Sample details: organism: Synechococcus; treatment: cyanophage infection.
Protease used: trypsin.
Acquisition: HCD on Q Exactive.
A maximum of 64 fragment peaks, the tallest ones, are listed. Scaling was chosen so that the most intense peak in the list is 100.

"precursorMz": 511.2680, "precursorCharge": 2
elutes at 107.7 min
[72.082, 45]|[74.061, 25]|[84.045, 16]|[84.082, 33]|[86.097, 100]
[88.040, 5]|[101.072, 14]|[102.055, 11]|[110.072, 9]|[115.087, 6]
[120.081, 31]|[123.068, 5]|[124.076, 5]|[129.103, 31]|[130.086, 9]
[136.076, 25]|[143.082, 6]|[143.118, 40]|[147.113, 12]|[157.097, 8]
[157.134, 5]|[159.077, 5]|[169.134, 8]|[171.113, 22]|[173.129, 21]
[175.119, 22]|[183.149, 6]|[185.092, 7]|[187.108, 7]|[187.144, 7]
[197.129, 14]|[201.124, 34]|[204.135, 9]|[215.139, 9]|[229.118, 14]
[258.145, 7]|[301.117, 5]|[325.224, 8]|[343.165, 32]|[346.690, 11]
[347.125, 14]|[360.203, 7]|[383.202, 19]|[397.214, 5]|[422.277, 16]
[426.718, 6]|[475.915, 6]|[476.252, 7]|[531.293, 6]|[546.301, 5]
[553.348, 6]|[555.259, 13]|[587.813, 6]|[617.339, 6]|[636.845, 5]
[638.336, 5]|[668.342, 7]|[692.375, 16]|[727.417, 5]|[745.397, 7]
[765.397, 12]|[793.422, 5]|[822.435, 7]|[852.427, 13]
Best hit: DITPSYIGR (leaning, 80%)
Measured neutral mass: 1020.521 Da
Fragment annotation: 74.061 = immonium T | 86.097 = immonium L/I | 88.040 = a1 | 136.076 = immonium Y | 175.119 = y1 | 201.124 = a2 | 229.118 = b2 | 346.690 = y6++ | 397.214 = y7++ | 692.375 = y6 | 793.422 = y7